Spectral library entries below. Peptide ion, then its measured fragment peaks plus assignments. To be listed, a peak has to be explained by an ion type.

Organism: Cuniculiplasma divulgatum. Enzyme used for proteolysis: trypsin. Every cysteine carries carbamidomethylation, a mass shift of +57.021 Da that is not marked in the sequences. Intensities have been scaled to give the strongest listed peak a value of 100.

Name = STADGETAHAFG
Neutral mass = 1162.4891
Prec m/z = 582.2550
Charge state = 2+
# mass/charge | Intensity (%) | ion
161.090 | 7 | a2
171.074 | 8 | b2-18
189.085 | 9 | b2
223.105 | 1 | y2
242.111 | 7 | b3-18
280.138 | 1 | internal AHA
310.149 | 1 | internal TAH
375.150 | 4 | b4
381.187 | 1 | internal TAHA
431.202 | 7 | y4
471.201 | 1 | b10^2+
561.216 | 2 | b6
603.289 | 8 | y6
714.319 | 1 | y7-18
732.331 | 2 | y7
789.356 | 18 | y8
886.373 | 1 | y9-18
904.384 | 28 | y9
941.402 | 3 | b10
957.407 | 1 | y10-18
1163.499 | 100 | prec
END
Confidence: 0.99